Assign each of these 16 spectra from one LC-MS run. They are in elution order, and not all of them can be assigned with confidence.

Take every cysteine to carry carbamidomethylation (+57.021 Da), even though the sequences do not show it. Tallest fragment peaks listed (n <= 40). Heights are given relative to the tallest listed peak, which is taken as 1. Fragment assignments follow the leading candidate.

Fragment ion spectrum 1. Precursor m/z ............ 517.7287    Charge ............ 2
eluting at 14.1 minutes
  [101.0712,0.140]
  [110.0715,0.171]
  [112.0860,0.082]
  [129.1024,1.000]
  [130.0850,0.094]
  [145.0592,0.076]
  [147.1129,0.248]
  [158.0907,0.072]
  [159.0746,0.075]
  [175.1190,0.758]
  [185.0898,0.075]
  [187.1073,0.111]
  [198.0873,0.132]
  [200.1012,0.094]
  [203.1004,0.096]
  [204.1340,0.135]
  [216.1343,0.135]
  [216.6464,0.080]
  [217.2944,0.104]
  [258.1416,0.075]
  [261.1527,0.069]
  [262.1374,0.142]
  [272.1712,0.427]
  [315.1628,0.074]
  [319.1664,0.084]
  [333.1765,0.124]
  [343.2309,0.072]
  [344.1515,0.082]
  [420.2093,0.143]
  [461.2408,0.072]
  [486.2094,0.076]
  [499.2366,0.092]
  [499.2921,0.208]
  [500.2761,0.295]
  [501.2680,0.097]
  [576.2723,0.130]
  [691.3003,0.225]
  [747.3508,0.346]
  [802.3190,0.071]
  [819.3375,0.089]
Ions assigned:
y1 +R 175.1190
y3 +GS 319.1664
y5 +AA 461.2408
y6 +D 576.2723
y7 +D 691.3003
y8 +Q 819.3375
b2 +GS 145.0592
b4 +AQ 344.1515
y1-NH3 158.0907
y8-NH3 802.3190
b3-H2O 198.0873
int AAG 200.1012
immonium Q 101.0712
immonium R-NH3 112.0860
Match: GSAQDDAAGSR, probability 0.99
Mods: none
Molecular formula: C38H63N15O19
Theoretical neutral mass: 1033.4425 Da
Source protein: Paraneoplastic antigen-like protein 8B (PNMA8B, Q9ULN7)
Position in protein: 581-591
Taxon: Homo sapiens

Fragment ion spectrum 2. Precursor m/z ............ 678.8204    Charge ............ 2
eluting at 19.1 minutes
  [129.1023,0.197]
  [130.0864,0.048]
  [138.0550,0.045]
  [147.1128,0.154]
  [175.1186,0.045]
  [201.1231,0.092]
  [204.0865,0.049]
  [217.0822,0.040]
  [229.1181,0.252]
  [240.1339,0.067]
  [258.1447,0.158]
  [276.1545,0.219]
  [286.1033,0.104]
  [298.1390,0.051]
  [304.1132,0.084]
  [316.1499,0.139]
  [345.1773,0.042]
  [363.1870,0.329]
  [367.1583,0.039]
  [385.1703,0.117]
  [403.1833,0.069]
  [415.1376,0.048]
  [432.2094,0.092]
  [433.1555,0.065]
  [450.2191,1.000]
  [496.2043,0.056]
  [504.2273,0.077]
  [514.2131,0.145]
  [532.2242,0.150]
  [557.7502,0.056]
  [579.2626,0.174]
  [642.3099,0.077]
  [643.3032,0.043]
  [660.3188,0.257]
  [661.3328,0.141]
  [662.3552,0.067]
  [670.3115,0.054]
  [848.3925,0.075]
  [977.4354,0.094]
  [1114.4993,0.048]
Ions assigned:
y1 +R 175.1186
y7 848.3925
y8 +E 977.4354
y9 +H 1114.4993
y9++ 557.7502
parent-NH3++ 670.3115
Match: KNHEMLEGNER, probability 0.90
Mods: none
Molecular formula: C54H89N19O20S
Theoretical neutral mass: 1355.6252 Da
Source protein: Glutamate receptor 2 (GRIA2, P42262)
Position in protein: 431-441
Taxon: Homo sapiens

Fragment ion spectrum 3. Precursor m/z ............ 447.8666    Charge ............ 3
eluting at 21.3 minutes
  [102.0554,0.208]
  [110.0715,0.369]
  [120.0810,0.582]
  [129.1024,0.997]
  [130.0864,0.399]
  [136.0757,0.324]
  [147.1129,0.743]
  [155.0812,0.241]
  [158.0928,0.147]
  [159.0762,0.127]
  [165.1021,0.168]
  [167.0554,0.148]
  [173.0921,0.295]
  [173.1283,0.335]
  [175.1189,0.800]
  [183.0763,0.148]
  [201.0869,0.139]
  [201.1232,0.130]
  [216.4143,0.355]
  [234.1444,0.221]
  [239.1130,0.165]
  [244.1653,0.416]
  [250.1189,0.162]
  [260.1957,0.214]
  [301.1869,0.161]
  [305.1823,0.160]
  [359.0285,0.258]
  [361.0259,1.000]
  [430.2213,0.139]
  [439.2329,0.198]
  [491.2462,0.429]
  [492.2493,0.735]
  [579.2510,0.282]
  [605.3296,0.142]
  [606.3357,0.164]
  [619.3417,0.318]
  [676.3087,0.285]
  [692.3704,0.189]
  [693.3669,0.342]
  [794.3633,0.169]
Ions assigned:
y1 +R 175.1189
y6 676.3087
b2 +HT 239.1130
b5 +PDQ 579.2510
y1-NH3 158.0928
immonium E 102.0554
immonium H 110.0715
Match: HTPDQSPGMESR, probability 0.90
Mods: none
Molecular formula: C53H84N18O21S
Theoretical neutral mass: 1340.5779 Da
Source protein: G protein-regulated inducer of neurite outgrowth 1 (GPRIN1, Q7Z2K8)
Position in protein: 59-70
Taxon: Homo sapiens

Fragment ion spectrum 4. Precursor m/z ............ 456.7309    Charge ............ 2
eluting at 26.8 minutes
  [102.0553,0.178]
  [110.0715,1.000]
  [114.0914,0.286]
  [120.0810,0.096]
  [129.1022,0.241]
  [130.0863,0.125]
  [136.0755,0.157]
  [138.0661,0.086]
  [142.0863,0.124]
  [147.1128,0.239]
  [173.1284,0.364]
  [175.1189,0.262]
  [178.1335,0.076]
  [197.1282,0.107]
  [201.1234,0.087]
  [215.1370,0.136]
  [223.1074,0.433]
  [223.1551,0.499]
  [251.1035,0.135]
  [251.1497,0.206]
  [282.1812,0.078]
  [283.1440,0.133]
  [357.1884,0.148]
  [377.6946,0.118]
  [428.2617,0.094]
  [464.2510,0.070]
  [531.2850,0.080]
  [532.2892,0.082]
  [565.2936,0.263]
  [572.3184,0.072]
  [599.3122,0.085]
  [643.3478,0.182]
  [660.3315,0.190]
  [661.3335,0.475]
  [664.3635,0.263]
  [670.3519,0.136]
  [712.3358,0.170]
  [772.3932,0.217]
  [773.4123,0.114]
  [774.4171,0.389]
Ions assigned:
y1 +R 175.1189
y6 712.3358
b2 +SL 201.1234
a2 173.1284
immonium H 110.0715
Match: SLDVDAHR, probability 0.90
Mods: none
Molecular formula: C37H61N13O14
Theoretical neutral mass: 911.4461 Da
Source protein: Paraneoplastic antigen-like protein 8B (PNMA8B, Q9ULN7)
Position in protein: 12-19
Taxon: Homo sapiens

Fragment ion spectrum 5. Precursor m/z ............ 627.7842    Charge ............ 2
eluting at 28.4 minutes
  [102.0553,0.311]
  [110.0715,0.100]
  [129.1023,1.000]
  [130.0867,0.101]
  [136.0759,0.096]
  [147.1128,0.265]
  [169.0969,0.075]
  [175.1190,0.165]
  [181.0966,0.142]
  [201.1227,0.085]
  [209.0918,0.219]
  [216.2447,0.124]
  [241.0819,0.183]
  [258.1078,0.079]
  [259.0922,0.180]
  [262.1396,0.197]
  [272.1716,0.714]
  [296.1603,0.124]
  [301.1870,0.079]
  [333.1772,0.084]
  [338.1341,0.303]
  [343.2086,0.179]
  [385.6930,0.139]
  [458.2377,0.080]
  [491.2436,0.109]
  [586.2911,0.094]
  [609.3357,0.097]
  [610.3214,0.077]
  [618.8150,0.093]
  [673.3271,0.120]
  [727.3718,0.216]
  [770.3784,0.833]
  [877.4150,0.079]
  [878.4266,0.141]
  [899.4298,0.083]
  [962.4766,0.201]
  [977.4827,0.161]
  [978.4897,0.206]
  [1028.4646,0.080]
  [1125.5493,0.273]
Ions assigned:
y1 +R 175.1190
y2 +P 272.1716
y3 +A 343.2086
y4 +D 458.2377
y5 +Q 586.2911
y6 +S 673.3271
y7 +P 770.3784
y7++ 385.6930
y8 +E 899.4298
y9 +E 1028.4646
b2-H2O 209.0918
b3-H2O 338.1341
a1 102.0553
int AP 169.0969
int EE-H2O 241.0819
int EE 259.0922
Match: EPEEPSQDAPR, probability 0.99
Mods: none
Molecular formula: C51H79N15O22
Theoretical neutral mass: 1253.5524 Da
Source protein: APC membrane recruitment protein 2 (AMER2, Q8N7J2)
Position in protein: 247-257
Taxon: Homo sapiens

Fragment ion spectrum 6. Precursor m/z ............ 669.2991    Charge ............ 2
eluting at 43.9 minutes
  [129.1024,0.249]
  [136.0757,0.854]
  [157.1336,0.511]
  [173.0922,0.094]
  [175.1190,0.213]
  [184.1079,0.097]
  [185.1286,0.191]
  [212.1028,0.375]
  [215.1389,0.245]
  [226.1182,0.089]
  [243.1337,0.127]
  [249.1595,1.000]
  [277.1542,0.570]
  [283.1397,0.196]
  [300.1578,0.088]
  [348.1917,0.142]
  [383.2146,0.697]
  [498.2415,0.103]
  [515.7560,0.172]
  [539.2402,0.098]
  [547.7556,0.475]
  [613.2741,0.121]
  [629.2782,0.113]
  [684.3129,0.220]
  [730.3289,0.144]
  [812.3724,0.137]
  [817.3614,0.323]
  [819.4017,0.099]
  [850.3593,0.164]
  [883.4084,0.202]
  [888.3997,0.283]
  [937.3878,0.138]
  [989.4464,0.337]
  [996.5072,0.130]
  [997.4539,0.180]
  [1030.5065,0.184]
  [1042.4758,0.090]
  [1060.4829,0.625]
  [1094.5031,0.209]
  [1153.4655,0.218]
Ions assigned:
y7 850.3593
y8 +S 937.3878
y10 +DT 1153.4655
b2 +AI 185.1286
b3 +D 300.1578
y1-H2O 129.1024
a2 157.1336
Match: AIDTSGMEEQEK, probability 0.90
Mods: none
Molecular formula: C53H88N14O24S
Theoretical neutral mass: 1336.5817 Da
Source protein: Protein EFR3 homolog A (EFR3A, Q14156)
Position in protein: 734-745
Taxon: Homo sapiens
Probably co-isolated: YLATASTMDHAR, charge 2, m/z 668.82; its peaks: y1 175.1190, b2 277.1542, b3 348.1917, y3 383.2146, y4 498.2415, y5 629.2782, y6 730.3289, y7 817.3614, y8 888.3997, y9 989.4464, y10 1060.4829

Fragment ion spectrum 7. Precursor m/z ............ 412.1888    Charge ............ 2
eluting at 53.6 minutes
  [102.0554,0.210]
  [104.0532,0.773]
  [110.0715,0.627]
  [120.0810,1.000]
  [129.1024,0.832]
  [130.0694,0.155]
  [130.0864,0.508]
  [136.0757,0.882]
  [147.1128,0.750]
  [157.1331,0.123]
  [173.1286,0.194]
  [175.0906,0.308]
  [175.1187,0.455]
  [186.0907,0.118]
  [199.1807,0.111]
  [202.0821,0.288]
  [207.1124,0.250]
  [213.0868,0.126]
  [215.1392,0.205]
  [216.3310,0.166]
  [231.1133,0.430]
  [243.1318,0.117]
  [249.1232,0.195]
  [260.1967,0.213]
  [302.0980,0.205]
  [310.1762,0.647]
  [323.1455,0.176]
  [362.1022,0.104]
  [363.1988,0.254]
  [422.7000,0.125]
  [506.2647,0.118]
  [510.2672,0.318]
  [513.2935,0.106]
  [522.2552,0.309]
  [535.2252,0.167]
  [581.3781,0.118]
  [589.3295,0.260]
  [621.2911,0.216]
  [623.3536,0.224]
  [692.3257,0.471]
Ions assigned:
y1 +K 147.1128
y2 +L 260.1967
y4 +DM 506.2647
y5 +D 621.2911
y6 +A 692.3257
y1-H2O 129.1024
y1-NH3 130.0864
a2 175.0906
int ADD 302.0980
int DDM 362.1022
immonium M 104.0532
Match: MADDMLK, probability 0.99
Mods: none
Molecular formula: C33H58N8O12S2
Theoretical neutral mass: 822.3616 Da
Source protein: 2-amino-3-ketobutyrate coenzyme A ligase, mitochondrial (GCAT, O75600)
Position in protein: 362-368
Taxon: Homo sapiens

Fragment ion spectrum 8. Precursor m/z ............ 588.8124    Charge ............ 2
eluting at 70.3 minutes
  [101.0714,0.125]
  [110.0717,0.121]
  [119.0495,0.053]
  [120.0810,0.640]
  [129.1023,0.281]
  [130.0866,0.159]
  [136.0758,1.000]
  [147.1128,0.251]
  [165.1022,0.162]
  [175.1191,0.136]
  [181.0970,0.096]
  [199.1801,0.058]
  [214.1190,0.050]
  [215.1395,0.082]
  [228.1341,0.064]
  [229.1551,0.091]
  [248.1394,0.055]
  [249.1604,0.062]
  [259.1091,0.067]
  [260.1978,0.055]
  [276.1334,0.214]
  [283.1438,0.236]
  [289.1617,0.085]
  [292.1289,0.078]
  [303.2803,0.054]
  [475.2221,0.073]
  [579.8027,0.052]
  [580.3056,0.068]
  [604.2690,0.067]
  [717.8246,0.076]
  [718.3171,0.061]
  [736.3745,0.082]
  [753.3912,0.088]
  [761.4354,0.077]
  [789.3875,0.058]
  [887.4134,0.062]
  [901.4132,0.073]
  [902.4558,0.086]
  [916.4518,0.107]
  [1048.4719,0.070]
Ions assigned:
y1 +K 147.1128
y2 +L 260.1978
b2 +QY 292.1289
y1-H2O 129.1023
y1-NH3 130.0866
a1 101.0714
parent-H2O++ 579.8027
parent-NH3++ 580.3056
int GGV 214.1190
immonium H 110.0717
immonium F 120.0810
immonium Y 136.0758
Match: QYFHAGGVGLK, probability 0.90
Mods: none
Molecular formula: C55H81N15O14
Theoretical neutral mass: 1175.6087 Da
Source protein: Protein unc-13 homolog A (UNC13A, Q9UPW8)
Position in protein: 1471-1481
Taxon: Homo sapiens

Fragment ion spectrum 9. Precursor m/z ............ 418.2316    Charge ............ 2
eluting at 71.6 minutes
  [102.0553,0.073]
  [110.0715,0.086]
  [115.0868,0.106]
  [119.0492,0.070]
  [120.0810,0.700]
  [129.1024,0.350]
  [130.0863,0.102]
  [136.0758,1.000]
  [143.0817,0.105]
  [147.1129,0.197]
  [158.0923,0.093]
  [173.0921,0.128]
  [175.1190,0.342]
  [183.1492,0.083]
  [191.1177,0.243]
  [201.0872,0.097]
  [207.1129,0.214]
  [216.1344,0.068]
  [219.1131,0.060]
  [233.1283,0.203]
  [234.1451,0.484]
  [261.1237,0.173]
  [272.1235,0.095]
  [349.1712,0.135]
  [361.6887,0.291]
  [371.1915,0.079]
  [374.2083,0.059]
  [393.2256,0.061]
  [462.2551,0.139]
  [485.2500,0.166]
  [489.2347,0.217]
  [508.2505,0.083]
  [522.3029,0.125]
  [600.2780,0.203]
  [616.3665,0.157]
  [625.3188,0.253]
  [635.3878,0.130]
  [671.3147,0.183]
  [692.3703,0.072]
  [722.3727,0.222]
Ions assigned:
y1 +K 147.1129
y2 +S 234.1451
y3 +D 349.1712
y4 +I 462.2551
y5 +Y 625.3188
y6 +P 722.3727
y6++ 361.6887
b3 +LPY 374.2083
y1-H2O 129.1024
y1-NH3 130.0863
y2-H2O 216.1344
a2 183.1492
int PYID 489.2347
immonium Y 136.0758
Match: LPYIDSK, probability 0.99
Mods: none
Molecular formula: C39H62N8O12
Theoretical neutral mass: 834.4487 Da
Source protein: Inactive dipeptidyl peptidase 10 (DPP10, Q8N608)
Position in protein: 637-643
Taxon: Homo sapiens

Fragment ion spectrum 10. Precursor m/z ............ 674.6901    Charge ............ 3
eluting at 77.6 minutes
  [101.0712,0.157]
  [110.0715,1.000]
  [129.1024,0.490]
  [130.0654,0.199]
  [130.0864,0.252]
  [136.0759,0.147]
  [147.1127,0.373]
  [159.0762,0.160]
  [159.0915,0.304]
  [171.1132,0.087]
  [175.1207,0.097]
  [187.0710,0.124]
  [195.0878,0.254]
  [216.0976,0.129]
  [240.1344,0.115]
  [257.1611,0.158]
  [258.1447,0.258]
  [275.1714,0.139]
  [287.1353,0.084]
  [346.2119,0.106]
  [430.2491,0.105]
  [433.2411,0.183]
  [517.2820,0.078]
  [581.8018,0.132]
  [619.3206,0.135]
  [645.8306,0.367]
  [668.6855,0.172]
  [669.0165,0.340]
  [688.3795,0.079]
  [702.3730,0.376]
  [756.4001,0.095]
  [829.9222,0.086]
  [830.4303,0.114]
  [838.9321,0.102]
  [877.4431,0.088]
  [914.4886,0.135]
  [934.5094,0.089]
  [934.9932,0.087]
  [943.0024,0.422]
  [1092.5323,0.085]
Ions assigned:
y1 +K 147.1127
y2 +Q 275.1714
y3 +A 346.2119
y4 +S 433.2411
y5 +W 619.3206
y16++ 914.4886
y17++ +G 943.0024
b2 +HG 195.0878
b10++ 517.2820
b11++ +E 581.8018
b12++ +Q 645.8306
b13++ +L 702.3730
b15++ +WS 838.9321
y1-H2O 129.1024
y1-NH3 130.0864
y2-H2O 257.1611
y2-NH3 258.1447
b15-H2O++ 829.9222
parent-H2O+++ 668.6855
parent-NH3+++ 669.0165
int GT 159.0762
int TN 216.0976
int SAQ 287.1353
immonium Q 101.0712
immonium H 110.0715
immonium W 159.0915
b15-H2O++ M+1 830.4303
Match: HGTLRPGVTNEQLWSAQK, probability 0.99
Mods: none
Molecular formula: C88H140N28O27
Theoretical neutral mass: 2021.0443 Da
Source protein: Sideroflexin-5 (SFXN5, Q8TD22)
Position in protein: 72-89
Taxon: Homo sapiens

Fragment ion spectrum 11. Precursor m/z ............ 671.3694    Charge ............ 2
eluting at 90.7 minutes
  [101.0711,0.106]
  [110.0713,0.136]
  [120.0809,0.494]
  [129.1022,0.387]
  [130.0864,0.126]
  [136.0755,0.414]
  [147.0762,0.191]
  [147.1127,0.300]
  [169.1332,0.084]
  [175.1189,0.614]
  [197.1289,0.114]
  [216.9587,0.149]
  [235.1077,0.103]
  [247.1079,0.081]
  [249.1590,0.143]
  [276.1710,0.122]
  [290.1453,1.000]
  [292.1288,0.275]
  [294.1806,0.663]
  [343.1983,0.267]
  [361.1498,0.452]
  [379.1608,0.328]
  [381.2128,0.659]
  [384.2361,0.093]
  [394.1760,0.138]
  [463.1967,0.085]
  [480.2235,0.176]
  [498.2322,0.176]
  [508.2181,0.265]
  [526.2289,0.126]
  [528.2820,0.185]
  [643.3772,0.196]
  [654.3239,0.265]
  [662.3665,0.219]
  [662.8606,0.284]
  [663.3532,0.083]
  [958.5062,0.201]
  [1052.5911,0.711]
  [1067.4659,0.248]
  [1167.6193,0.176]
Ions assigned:
y1 +R 175.1189
y2 +D 290.1453
y8 958.5062
b3 +QVR 384.2361
b9 1052.5911
b10 +D 1167.6193
a1 101.0711
parent-H2O++ 662.3665
parent-NH3++ 662.8606
Match: QVRPMLLVDDR, probability 0.90
Mods: none
Molecular formula: C57H100N18O17S
Theoretical neutral mass: 1340.7235 Da
Source protein: Haloacid dehalogenase-like hydrolase domain-containing protein 2 (HDHD2, Q9H0R4)
Position in protein: 87-97
Taxon: Homo sapiens

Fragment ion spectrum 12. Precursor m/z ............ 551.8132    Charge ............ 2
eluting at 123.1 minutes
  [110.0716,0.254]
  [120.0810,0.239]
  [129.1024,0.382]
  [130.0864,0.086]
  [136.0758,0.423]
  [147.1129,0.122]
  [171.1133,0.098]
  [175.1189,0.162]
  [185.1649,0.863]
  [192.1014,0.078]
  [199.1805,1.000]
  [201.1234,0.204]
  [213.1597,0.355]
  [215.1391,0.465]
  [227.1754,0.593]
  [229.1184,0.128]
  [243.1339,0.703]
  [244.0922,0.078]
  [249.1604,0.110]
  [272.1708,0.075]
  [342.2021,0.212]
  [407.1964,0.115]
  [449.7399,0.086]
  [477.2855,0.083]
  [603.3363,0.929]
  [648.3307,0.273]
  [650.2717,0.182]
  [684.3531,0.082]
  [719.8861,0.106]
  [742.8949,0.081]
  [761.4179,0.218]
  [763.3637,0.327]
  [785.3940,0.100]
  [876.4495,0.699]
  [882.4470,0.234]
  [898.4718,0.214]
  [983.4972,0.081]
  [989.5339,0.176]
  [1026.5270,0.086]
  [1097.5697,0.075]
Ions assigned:
y1 +K 147.1129
y3 +ME 407.1964
y6 +LNE 763.3637
y7 +L 876.4495
y8 +L 989.5339
b2 +IL 227.1754
y1-H2O 129.1024
y1-NH3 130.0864
a2 199.1805
Match: ILLLNEMEK, probability 0.99
Mods: none
Molecular formula: C49H87N11O15S
Theoretical neutral mass: 1101.6104 Da
Source protein: Glycogen debranching enzyme (AGL, P35573)
Position in protein: 9-17
Taxon: Homo sapiens
Probably co-isolated: LVLEVAQHLGESTVR, charge 3, m/z 550.98; its peaks: y1 175.1189, b2 213.1597, y6 648.3307, y7 761.4179, y8 898.4718, y9 1026.5270, y10 1097.5697

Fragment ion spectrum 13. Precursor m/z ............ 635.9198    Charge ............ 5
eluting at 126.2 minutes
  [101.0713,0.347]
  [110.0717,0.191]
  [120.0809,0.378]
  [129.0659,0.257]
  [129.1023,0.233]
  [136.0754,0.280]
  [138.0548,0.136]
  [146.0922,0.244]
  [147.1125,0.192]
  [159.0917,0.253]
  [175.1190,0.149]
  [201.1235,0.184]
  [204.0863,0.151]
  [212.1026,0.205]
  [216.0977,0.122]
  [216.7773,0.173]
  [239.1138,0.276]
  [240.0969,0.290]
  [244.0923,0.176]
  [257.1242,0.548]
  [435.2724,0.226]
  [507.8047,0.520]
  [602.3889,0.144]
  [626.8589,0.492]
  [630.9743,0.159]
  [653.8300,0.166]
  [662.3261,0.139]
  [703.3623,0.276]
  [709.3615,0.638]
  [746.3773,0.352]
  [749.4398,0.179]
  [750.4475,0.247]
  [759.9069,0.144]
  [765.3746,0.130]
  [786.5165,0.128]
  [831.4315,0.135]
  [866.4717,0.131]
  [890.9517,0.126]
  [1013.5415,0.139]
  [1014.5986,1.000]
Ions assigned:
y1 +K 147.1125
y13++ 709.3615
y1-H2O 129.1023
immonium Q 101.0713
immonium H 110.0717
immonium Y 136.0754
Match: DTGEGYQTPNIILDIQPGGNHVIEDSHKK, probability 0.60

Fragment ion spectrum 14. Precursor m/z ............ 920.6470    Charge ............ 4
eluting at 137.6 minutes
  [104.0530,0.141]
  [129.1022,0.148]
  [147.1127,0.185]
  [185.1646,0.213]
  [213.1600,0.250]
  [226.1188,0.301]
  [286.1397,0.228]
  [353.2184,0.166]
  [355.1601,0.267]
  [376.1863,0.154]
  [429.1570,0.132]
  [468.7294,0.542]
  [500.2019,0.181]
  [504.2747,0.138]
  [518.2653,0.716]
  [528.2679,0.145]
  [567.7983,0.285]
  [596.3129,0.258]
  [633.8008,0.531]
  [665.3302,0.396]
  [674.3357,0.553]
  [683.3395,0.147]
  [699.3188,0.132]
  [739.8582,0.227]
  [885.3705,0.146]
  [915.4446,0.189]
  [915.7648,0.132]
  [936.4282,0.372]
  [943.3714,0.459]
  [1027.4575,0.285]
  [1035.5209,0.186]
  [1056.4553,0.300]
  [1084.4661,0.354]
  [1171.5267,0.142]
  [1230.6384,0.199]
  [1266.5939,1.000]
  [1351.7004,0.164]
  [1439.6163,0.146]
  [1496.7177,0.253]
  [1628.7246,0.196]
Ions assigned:
y1 +K 147.1127
y4 +NDK 504.2747
y12 1439.6163
y19++ 1084.4661
b3 +EGV 286.1397
b5 +IE 528.2679
b10 1027.4575
y1-H2O 129.1022
immonium M 104.0530
Match: EGVIEPDTDAPQEMGDENAEITEEMMDQANDKK, probability 0.60
Probably co-isolated: DGRDHIIEVVGSSMPLIGDHQDEDK, charge 3, m/z 921.44; its peaks: y8 943.3714, b9 1035.5209, y9 1056.4553, y11 1266.5939, b14 1496.7177, y15 1628.7246

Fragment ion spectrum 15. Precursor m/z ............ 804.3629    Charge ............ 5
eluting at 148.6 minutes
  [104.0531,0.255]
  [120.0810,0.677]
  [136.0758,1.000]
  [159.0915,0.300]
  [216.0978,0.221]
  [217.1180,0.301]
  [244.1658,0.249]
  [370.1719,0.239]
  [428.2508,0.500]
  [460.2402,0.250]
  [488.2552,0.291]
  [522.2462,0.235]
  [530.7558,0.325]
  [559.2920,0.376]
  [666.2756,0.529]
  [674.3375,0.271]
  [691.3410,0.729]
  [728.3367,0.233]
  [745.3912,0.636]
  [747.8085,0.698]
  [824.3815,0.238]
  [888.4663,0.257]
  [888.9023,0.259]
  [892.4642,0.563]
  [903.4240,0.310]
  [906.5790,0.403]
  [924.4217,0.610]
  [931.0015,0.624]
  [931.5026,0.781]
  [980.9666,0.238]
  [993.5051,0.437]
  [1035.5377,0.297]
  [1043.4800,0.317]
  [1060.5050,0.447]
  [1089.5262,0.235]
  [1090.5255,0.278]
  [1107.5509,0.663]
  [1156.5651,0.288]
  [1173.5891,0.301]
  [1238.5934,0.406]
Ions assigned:
y4 460.2402
y14++ 824.3815
y15++ +E 888.9023
y16++ +A 924.4217
y17++ +I 980.9666
b12++ 666.2756
b13++ +Y 747.8085
immonium M 104.0531
immonium F 120.0810
immonium Y 136.0758
Match: RTDSTHSSNESEYIFSSEIAEMEDIPSRTEEPSEK, probability 0.60

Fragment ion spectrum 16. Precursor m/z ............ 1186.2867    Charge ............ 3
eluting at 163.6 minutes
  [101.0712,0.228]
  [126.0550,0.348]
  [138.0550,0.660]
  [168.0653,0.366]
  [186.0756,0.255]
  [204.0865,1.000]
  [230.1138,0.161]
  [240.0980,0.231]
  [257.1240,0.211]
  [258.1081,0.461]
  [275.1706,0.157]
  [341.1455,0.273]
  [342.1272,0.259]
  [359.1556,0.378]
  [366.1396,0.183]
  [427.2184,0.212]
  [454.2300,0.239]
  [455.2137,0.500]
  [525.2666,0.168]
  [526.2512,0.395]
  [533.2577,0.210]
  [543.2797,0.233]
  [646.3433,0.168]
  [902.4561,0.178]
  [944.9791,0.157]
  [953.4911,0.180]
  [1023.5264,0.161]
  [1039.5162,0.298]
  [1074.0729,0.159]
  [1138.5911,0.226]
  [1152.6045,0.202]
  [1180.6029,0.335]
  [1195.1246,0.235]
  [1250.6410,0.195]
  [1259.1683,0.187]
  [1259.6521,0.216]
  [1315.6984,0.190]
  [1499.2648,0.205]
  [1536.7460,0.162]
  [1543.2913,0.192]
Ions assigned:
y2 +QK 275.1706
y4 +EE 533.2577
y5 +L 646.3433
y7 +QQ 902.4561
y8 +H 1039.5162
y9 +L 1152.6045
y15++ 953.4911
y17++ +QI 1074.0729
y18++ +E 1138.5911
y19++ +L 1195.1246
y20++ +Q 1259.1683
y21++ +L 1315.6984
y25++ 1543.2913
b2 +QE 258.1081
b3 +T 359.1556
b5 +LA 543.2797
y15-NH3++ 944.9791
y20-NH3++ 1250.6410
y24-NH3++ 1499.2648
b2-H2O 240.0980
b3-H2O 341.1455
b3-NH3 342.1272
b4-H2O 454.2300
b4-NH3 455.2137
b5-H2O 525.2666
b5-NH3 526.2512
b9-NH3 1023.5264
a1 101.0712
a2 230.1138
parent-NH3+++ 1180.6029
int QQ 257.1240
Match: QETLAQQQLQLEQIQQLQQQLHQQLEEQK, probability 0.99
Mods: none
Molecular formula: C151H250N46O53
Theoretical neutral mass: 3555.8281 Da
Source protein: Protein piccolo (PCLO, Q9Y6V0)
Position in protein: 3283-3311
Taxon: Homo sapiens

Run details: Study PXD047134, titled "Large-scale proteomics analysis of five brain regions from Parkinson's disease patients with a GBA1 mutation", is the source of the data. Biological source: Homo sapiens. Experimental condition: material: brain tissue; clinical group: idiopathic Parkinson's disease. Cleavage enzyme: trypsin. Instrument = Q Exactive HF; fragmentation = HCD.